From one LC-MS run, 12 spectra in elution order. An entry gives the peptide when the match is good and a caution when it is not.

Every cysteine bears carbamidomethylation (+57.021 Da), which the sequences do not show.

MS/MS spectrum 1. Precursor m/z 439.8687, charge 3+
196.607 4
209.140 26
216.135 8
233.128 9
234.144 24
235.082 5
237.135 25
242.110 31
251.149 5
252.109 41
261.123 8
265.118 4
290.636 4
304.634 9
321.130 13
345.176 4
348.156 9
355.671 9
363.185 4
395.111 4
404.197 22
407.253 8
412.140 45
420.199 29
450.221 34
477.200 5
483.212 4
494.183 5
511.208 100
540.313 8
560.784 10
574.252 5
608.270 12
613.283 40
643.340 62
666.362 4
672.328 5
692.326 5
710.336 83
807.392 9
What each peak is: 234.144 [y(2) +SK] | 363.185 [y(3) +E] | 450.221 [y(4) +S] | 613.283 [y(5) +Y] | 710.336 [y(6) +P] | 355.671 [y(6)(2+)] | 807.392 [y(7) +P] | 404.197 [y(7)(2+)] | 252.109 [b(2) +NH] | 412.140 [b(3) +C] | 511.208 [b(4) +V] | 304.634 [b(5)(2+) +P] | 216.135 [y(2)-H2O] | 345.176 [y(3)-H2O] | 692.326 [y(6)-H2O] | 235.082 [b(2)-NH3] | 395.111 [b(3)-NH3] | 494.183 [b(4)-NH3] | 483.212 [a(4)] | 233.128 [PY-CO internal] | 261.123 [PY internal] | 348.156 [PYS internal] | 477.200 [PYSE internal] | 574.252 [PPYSE internal]
Likeliest peptide: NHCVPPYSESK
Certainty: 0.99
Next best: none found
Chemical formula: C56H84N16O19S | Theoretical neutral mass: 1316.5819 Da | Protein match: Deoxynucleotidyltransferase terminal-interacting protein 2 (DNTTIP2, Q5QJE6)

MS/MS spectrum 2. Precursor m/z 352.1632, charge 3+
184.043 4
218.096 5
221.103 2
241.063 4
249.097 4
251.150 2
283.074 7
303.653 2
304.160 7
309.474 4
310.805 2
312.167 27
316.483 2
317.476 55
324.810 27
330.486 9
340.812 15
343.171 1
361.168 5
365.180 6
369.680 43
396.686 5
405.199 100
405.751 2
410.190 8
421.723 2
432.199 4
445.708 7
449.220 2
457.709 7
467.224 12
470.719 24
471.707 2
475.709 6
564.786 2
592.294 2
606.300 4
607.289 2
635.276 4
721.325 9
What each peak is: 304.160 [y(2) +ER] | 467.224 [y(3) +Y] | 312.167 [y(4)(2+) +R] | 369.680 [y(5)(2+) +D] | 405.199 [y(6)(2+) +A] | 470.719 [y(7)(2+) +M] | 606.300 [y(4)-NH3] | 303.653 [y(4)-NH3(2+)] | 721.325 [y(5)-NH3] | 361.168 [y(5)-NH3(2+)] | 396.686 [y(6)-NH3(2+)] | 218.096 [a(2)] | 343.171 [ADR internal]
Likeliest peptide: NMADRYER
Certainty: 0.99
Next best: none found
Chemical formula: C42H67N15O15S | Theoretical neutral mass: 1053.4662 Da | Protein match: CTP synthase 2 (CTPS2, Q9NRF8)

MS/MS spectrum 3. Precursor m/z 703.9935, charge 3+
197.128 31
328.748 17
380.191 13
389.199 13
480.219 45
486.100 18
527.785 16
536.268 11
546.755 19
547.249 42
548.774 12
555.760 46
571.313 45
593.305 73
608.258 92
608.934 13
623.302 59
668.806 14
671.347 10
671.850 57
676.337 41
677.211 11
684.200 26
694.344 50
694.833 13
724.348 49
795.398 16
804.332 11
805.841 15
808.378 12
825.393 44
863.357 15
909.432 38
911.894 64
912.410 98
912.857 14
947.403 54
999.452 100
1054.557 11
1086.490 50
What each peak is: 536.268 [y(5)] | 623.302 [y(6) +S] | 724.348 [y(7) +T] | 825.393 [y(8) +T] | 912.410 [y(9) +S] | 999.452 [y(10) +S] | 1086.490 [y(11) +S] | 480.219 [b(5)] | 593.305 [b(6) +L] | 694.344 [b(7) +T] | 795.398 [b(8) +T] | 909.432 [b(9) +N] | 555.760 [b(11)(2+) +NS] | 808.378 [y(8)-NH3] | 676.337 [b(7)-H2O] | 389.199 [b(8)-H2O(2+)] | 546.755 [b(11)-H2O(2+)] | 547.249 [b(11)-NH3(2+)]
Likeliest peptide: HGGLDLTTNNSSSTTSSNTSK with an M+1 precursor
Certainty: 0.80
Next best: HGGLDLTTNN[+0.9840]SSSTTSSNTSK (prob. 0.05)
Deamidation and a 13C precursor both add about 1 Da.
Protein match: Forkhead box protein P2 (FOXP2, O15409)

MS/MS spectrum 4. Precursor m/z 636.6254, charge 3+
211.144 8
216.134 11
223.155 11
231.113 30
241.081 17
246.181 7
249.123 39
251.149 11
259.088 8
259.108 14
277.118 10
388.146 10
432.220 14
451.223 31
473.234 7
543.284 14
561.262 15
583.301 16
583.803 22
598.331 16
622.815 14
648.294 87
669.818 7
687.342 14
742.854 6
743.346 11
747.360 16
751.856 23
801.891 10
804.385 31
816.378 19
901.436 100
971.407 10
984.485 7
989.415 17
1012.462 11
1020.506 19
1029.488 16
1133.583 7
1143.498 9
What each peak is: 432.220 [y(3) +QQ[+0.9840]R] | 561.262 [y(4) +E] | 648.294 [y(5) +S] | 747.360 [y(6) +V] | 804.385 [y(7) +G] | 901.436 [y(8) +P] | 451.223 [y(8)(2+)] | 1029.488 [y(9) +Q] | 622.815 [y(11)(2+) +SK] | 687.342 [y(12)(2+) +E] | 751.856 [y(13)(2+) +E] | 816.378 [y(14)(2+) +E] | 277.118 [b(2) +EF] | 1012.462 [y(9)-NH3] | 742.854 [y(13)-H2O(2+)] | 743.346 [y(13)-NH3(2+)] | 259.108 [b(2)-H2O] | 388.146 [b(3)-H2O] | 989.415 [b(8)-H2O] | 1143.498 [b(10)-H2O] | 249.123 [a(2)] | 216.134 [SK internal] | 473.234 [ESKQ internal]
Likeliest peptide: EFEEESKQPGVSEQQ[+0.9840]R
Certainty: 0.55
Next best: EFEEESKQPGVSEQ[+0.9840]QR (prob. 0.45)
Positional isomers that this scan does not fully resolve.
Protein match: Metastasis-associated protein MTA2 (MTA2, O94776)

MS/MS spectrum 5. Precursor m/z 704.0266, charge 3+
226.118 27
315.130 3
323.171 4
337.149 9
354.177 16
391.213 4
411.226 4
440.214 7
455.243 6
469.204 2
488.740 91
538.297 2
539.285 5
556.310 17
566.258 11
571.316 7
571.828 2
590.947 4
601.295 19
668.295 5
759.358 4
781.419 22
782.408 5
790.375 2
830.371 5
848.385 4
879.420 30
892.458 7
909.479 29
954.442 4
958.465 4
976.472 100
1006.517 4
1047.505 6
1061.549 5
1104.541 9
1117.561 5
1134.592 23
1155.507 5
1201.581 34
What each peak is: 411.226 [y(3) +YTK] | 879.420 [y(7)] | 440.214 [y(7)(2+)] | 976.472 [y(8) +P] | 488.740 [y(8)(2+)] | 1047.505 [y(9) +A] | 1104.541 [y(10) +G] | 1201.581 [y(11) +P] | 601.295 [y(11)(2+)] | 556.310 [b(5)] | 781.419 [b(7) +PQ] | 391.213 [b(7)(2+)] | 909.479 [b(8) +Q] | 455.243 [b(8)(2+)] | 1134.592 [b(11) +PGA] | 958.465 [y(8)-H2O] | 538.297 [b(5)-H2O] | 539.285 [b(5)-NH3] | 892.458 [b(8)-NH3] | 1117.561 [b(11)-NH3] | 226.118 [PQ internal] | 315.130 [GQQ[+0.9840] internal] | 323.171 [PPQ internal] | 354.177 [PQQ internal] | 469.204 [PQQD internal] | 566.258 [PPQQD internal]
Likeliest peptide: KIGQQ[+0.9840]PQQPGAPPQQDYTK
Certainty: 0.50
Next best: KIGQ[+0.9840]QPQQPGAPPQQDYTK (prob. 0.40)
Positional isomers that this scan does not fully resolve.
Protein match: Far upstream element-binding protein 2 (KHSRP, Q92945)

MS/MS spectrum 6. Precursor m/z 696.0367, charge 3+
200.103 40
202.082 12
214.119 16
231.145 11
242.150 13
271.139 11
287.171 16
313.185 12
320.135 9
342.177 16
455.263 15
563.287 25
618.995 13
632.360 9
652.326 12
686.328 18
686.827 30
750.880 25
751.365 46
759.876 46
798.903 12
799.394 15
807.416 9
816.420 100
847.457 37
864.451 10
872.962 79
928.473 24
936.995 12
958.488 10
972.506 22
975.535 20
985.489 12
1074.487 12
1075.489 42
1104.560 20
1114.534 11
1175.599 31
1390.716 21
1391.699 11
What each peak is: 632.360 [y(5)] | 847.457 [y(8) +SGA] | 975.535 [y(9) +Q] | 1104.560 [y(10) +Q[+0.9840]] | 1175.599 [y(11) +A] | 652.326 [y(12)(2+) +Q] | 759.876 [y(14)(2+) +QS] | 816.420 [y(15)(2+) +L] | 872.962 [y(16)(2+) +L] | 936.995 [y(17)(2+) +Q] | 972.506 [y(18)(2+) +A] | 214.119 [b(3) +AAA] | 342.177 [b(4) +Q] | 455.263 [b(5) +L] | 958.488 [y(9)-NH3] | 750.880 [y(14)-H2O(2+)] | 751.365 [y(14)-NH3(2+)] | 807.416 [y(15)-H2O(2+)] | 864.451 [y(16)-NH3(2+)] | 928.473 [y(17)-NH3(2+)] | 200.103 [AQ internal] | 242.150 [QL internal] | 271.139 [AAQ internal] | 313.185 [AQL internal]
Likeliest peptide: AAAQLLQSQAQ[+0.9840]QSGAQQTKK
Certainty: 0.85
Next best: AAAQLLQSQAQQ[+0.9840]SGAQQTKK (prob. 0.10)
Positional isomers that this scan does not fully resolve.
Chemical formula: C86H148N28O32 | Theoretical neutral mass: 2085.0814 Da | Protein match: Septin-11 (SEPTIN11, Q9NVA2)

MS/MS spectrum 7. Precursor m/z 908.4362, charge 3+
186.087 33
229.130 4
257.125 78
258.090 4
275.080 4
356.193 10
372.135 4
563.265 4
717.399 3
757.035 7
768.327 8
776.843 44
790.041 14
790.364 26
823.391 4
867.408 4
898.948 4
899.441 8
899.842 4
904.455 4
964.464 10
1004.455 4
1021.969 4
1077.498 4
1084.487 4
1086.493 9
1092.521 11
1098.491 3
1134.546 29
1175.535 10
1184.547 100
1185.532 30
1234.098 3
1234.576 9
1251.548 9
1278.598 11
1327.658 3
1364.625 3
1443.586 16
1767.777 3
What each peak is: 563.265 [y(5)] | 1251.548 [y(11)] | 1364.625 [y(12) +L] | 1767.777 [y(15) +EHH] | 1021.969 [y(17)(2+) +FQ] | 1086.493 [y(18)(2+) +E] | 1184.547 [y(20)(2+) +PV] | 1234.098 [y(21)(2+) +V] | 186.087 [b(2) +[+43.0058]-AA] | 257.125 [b(3) +A] | 356.193 [b(4) +V] | 1077.498 [y(18)-H2O(2+)] | 1175.535 [y(20)-H2O(2+)] | 229.130 [a(3)]
Likeliest peptide: [+43.0058]-AAAVPVEFQEHHLSEVQNMASEEK
Certainty: 0.90
Next best: none found
Chemical formula: C116H179N33O41S | Theoretical neutral mass: 2722.2657 Da | Protein match: Isocitrate dehydrogenase [NAD] subunit beta, mitochondrial (IDH3B, O43837)

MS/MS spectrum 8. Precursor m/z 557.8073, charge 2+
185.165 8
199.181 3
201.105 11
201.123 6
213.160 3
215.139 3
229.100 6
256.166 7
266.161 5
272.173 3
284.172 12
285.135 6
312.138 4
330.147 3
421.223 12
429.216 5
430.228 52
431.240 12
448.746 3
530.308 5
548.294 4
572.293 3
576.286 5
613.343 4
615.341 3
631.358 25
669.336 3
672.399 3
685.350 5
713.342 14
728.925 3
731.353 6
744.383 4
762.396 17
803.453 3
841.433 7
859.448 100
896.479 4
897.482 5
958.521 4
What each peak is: 284.172 [y(2) +HK] | 431.240 [y(3) +F] | 530.308 [y(4) +V] | 631.358 [y(5) +T] | 762.396 [y(6) +M] | 859.448 [y(7) +P] | 430.228 [y(7)(2+)] | 958.521 [y(8) +V] | 256.166 [b(2) +[+43.0058]-LV] | 266.161 [y(2)-H2O] | 613.343 [y(5)-H2O] | 744.383 [y(6)-H2O] | 841.433 [y(7)-H2O] | 421.223 [y(7)-H2O(2+)] | 201.105 [PM-CO internal] | 201.123 [TV internal] | 229.100 [PM internal] | 285.135 [FH internal] | 312.138 [PMT-H2O internal] | 330.147 [PMT internal] | 429.216 [VPMT internal] | 576.286 [PMTVF internal] | 713.342 [PMTVFH internal]
Likeliest peptide: [+43.0058]-LVPMTVFHK
Certainty: 0.99
Next best: none found
Chemical formula: C52H83N13O12S | Theoretical neutral mass: 1113.6005 Da | Protein match: Prolyl endopeptidase-like (PREPL, Q4J6C6)

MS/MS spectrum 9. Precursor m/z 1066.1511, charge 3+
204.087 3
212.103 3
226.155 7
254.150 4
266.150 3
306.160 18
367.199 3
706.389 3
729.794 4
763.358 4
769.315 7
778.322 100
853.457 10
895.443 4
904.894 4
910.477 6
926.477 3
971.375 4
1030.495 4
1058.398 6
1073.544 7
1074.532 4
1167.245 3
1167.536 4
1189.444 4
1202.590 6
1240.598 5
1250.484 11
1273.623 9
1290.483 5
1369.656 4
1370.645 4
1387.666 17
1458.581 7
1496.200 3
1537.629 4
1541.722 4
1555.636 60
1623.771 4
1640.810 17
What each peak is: 306.160 [y(2) +MR] | 971.375 [y(9)] | 1058.398 [y(10) +S] | 1189.444 [y(11) +M] | 1290.483 [y(12) +T] | 1458.581 [y(14) +PA] | 729.794 [y(14)(2+)] | 1555.636 [y(15) +P] | 778.322 [y(15)(2+)] | 904.894 [y(18)(2+) +PGV] | 853.457 [b(10)] | 910.477 [b(11) +G] | 1073.544 [b(12) +Y] | 1202.590 [b(13) +E] | 1273.623 [b(14) +A] | 1387.666 [b(15) +N] | 1541.722 [b(17) +PG] | 1640.810 [b(18) +V] | 1537.629 [y(15)-H2O] | 769.315 [y(15)-H2O(2+)] | 1369.656 [b(15)-H2O] | 1370.645 [b(15)-NH3] | 1623.771 [b(18)-NH3] | 212.103 [NP internal] | 254.150 [PGV internal] | 266.150 [PPA internal] | 367.199 [PPAT internal]
Likeliest peptide: FPPLGGGGGIGYEANPGVPPATMSGSMMGSDMR with an M+1 precursor
Certainty: 0.90
Next best: none found
Chemical formula: C136H211N37O44S4 | Theoretical neutral mass: 3194.4293 Da | Protein match: Splicing factor, proline- and glutamine-rich (SFPQ, P23246)

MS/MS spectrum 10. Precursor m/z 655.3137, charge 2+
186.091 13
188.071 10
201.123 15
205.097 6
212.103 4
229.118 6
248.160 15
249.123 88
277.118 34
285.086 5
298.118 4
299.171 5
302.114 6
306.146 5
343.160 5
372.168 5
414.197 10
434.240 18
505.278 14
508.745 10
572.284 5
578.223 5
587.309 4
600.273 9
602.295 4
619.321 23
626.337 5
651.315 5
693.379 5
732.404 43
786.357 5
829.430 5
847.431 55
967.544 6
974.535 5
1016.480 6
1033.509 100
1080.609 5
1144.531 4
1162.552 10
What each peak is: 248.160 [y(2) +TK] | 434.240 [y(3) +W] | 505.278 [y(4) +A] | 619.321 [y(5) +N] | 732.404 [y(6) +L] | 847.431 [y(7) +D] | 1033.509 [y(8) +W] | 1162.552 [y(9) +Q[+0.9840]] | 277.118 [b(2) +FQ[+0.9840]] | 578.223 [b(4) +WD] | 602.295 [y(5)-NH3] | 1016.480 [y(8)-NH3] | 508.745 [y(8)-NH3(2+)] | 249.123 [a(2)] | 201.123 [DL-CO internal] | 229.118 [DL internal] | 299.171 [LNA internal] | 302.114 [WD internal] | 343.160 [DLN internal] | 372.168 [NAW internal] | 414.197 [DLNA internal]
Likeliest peptide: FQ[+0.9840]WDLNAWTK
Certainty: 0.99
Next best: none found
Chemical formula: C63H84N14O17 | Theoretical neutral mass: 1308.6139 Da | Protein match: Transcription intermediary factor 1-beta (TRIM28, Q13263)

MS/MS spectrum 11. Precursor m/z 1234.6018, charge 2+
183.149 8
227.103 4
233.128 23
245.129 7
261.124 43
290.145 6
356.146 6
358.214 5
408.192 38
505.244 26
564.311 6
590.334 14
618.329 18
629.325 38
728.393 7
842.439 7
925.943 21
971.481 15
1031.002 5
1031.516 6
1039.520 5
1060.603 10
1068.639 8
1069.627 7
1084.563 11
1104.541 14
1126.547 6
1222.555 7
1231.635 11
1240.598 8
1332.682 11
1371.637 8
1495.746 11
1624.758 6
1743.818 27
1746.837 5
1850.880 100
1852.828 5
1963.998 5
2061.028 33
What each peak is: 290.145 [y(2) +DR] | 629.325 [y(5) +PLE] | 728.393 [y(6) +V] | 842.439 [y(7) +N] | 971.481 [y(8) +Q[+0.9840]] | 1084.563 [y(9) +I] | 1231.635 [y(10) +F] | 1332.682 [y(11) +T] | 1495.746 [y(12) +Y] | 1850.880 [y(15) +PEE] | 925.943 [y(15)(2+)] | 2061.028 [y(17) +PI] | 1031.002 [y(17)(2+)] | 1104.541 [y(18)(2+) +F] | 261.124 [b(2) +PY] | 408.192 [b(3) +F] | 505.244 [b(4) +P] | 618.329 [b(5) +I] | 233.128 [a(2)] | 590.334 [a(5)] | 227.103 [PE internal] | 245.129 [FP internal] | 356.146 [PEE internal] | 358.214 [FPI internal]
Likeliest peptide: PYFPIPEEYTFIQ[+0.9840]NVPLEDR
Certainty: 0.95
Next best: PYFPIPEEYTFIQN[+0.9840]VPLEDR (prob. 0.05)
Positional isomers that this scan does not fully resolve.
Chemical formula: C117H166N24O35 | Theoretical neutral mass: 2467.1947 Da | Protein match: Heterogeneous nuclear ribonucleoprotein U (HNRNPU, Q00839)

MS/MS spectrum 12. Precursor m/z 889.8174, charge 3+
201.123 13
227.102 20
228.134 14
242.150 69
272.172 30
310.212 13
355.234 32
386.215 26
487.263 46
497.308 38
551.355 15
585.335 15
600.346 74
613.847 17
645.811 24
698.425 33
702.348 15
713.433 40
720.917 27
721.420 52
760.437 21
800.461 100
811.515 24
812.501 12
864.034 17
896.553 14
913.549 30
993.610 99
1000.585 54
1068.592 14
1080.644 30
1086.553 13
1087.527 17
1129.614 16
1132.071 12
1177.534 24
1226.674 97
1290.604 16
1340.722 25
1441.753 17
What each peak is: 272.172 [y(2) +PR] | 386.215 [y(3) +N] | 487.263 [y(4) +T] | 600.346 [y(5) +L] | 713.433 [y(6) +I] | 800.461 [y(7) +S] | 913.549 [y(8) +L] | 1000.585 [y(9) +S] | 1129.614 [y(10) +E] | 1226.674 [y(11) +P] | 613.847 [y(11)(2+)] | 1340.722 [y(12) +N] | 242.150 [b(2) +LQ] | 355.234 [b(3) +L] | 551.355 [b(5) +PV] | 698.425 [b(6) +F] | 811.515 [b(7) +L] | 201.123 [SL internal] | 227.102 [PE internal] | 310.212 [LPV internal]
Likeliest peptide: LQLPVFLQQMQNPESLSILTNPR with an M+1 precursor
Certainty: 0.60
Next best: LQLPVFLQQ[+0.9840]MQNPESLSILTNPR (prob. 0.10); LQLPVFLQ[+0.9840]QMQNPESLSILTNPR (prob. 0.10); LQLPVFLQQMQ[+0.9840]NPESLSILTNPR (prob. 0.10)
Protein match: Ubiquilin-4 (UBQLN4, Q9NRR5)

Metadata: The analysed material came from Homo sapiens. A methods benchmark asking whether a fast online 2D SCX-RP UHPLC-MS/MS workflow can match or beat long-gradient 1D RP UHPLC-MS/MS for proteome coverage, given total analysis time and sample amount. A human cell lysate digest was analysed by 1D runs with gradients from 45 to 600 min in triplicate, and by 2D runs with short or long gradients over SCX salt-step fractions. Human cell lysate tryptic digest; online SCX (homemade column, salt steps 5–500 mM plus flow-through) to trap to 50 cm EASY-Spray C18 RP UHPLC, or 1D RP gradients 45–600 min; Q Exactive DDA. Sample conditions: run type: fraction series; material: cell lysate tryptic digest; method: 2D SCX-RP UHPLC-MS/MS, long gradients; fraction: SCX 50 mM salt step. The enzyme used for digestion was trypsin. Spectra were acquired by HCD fragmentation.